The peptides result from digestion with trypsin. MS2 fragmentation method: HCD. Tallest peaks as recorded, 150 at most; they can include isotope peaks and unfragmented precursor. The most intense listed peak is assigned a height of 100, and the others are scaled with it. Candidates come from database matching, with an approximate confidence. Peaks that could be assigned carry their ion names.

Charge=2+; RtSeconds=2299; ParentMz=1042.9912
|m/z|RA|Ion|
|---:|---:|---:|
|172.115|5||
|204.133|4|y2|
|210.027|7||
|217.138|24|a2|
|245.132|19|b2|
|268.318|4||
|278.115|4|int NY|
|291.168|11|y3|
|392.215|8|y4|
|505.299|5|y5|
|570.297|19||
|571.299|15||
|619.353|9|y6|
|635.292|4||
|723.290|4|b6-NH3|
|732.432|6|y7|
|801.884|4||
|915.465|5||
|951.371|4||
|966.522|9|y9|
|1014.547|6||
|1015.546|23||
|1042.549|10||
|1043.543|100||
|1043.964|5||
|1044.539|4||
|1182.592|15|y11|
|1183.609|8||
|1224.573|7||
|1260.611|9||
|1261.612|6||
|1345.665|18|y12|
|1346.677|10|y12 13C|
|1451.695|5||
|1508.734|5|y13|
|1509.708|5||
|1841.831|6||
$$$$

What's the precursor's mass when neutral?
The calculation (m/z − 1.00728) × 2 returns 2083.968 Da.

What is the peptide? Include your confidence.
* MIMSNYYSESFLNLTSGK [very strong]

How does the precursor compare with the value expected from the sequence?
Computed m/z 1042.9870, giving +4.0 ppm error.

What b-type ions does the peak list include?
b2.

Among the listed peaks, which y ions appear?
y2, y3, y4, y5, y6, y7, y9, y11, y12 and y13.